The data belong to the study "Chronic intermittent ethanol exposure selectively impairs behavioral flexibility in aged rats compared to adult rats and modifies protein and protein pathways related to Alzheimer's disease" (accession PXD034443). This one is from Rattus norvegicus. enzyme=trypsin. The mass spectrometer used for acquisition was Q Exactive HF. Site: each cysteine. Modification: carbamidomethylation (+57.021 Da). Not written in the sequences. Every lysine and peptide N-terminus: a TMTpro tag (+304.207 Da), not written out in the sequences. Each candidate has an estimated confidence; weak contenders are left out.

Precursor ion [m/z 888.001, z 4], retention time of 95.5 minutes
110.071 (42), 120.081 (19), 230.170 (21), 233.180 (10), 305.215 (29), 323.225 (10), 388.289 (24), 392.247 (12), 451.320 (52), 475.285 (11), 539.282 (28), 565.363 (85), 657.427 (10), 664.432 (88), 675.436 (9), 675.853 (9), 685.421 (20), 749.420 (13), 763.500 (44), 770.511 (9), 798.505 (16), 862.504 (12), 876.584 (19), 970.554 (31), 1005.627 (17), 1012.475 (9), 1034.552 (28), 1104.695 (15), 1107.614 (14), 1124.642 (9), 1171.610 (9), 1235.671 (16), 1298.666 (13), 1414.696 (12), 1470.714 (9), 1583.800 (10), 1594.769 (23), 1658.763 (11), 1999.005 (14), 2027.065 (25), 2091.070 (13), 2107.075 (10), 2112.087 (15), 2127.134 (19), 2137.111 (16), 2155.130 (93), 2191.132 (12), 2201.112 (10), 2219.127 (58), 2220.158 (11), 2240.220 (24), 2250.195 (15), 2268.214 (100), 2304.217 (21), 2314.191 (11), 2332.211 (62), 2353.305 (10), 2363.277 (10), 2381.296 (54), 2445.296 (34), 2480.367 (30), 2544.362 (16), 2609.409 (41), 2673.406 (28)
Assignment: SM(+15.99)PLIGDHQDEDKQLIVELVVNK (near certain)
Formula: C138[13C]21H265N33[15N]6O48S; Matched intensity: 80%; Bonds covered: 18 of 22; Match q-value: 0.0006; Measured neutral mass: 3547.975 Da
Fragment ions: 110.071 imm. H, 305.215 cleaved tag, 392.247 b1, 451.320 y1, 475.285 b2-CH4SO, 539.282 b2, 565.363 y2, 657.427 y9-NH3^2+, 664.432 y3, 685.421 b4-CH4SO, 749.420 b4, 763.500 y4, 798.505 b5-CH4SO, 862.504 b5, 876.584 y5, 970.554 b7-CH4SO, 1005.627 y6, 1034.552 b7, 1104.695 y7, 1107.614 b8-CH4SO, 1171.610 b8, 1235.671 b9-CH4SO, 1414.696 b10, 1594.769 b12-CH4SO, 1658.763 b12, 2027.065 b13-CH4SO, 2091.070 b13, 2155.130 b14-CH4SO, 2191.132 a14, 2201.112 b14-H2O, 2219.127 b14, 2268.214 b15-CH4SO, 2304.217 a15, 2314.191 b15-H2O, 2332.211 b15, 2381.296 b16-CH4SO, 2445.296 b16, 2480.367 b17-CH4SO, 2544.362 b17, 2609.409 b18-CH4SO, 2673.406 b18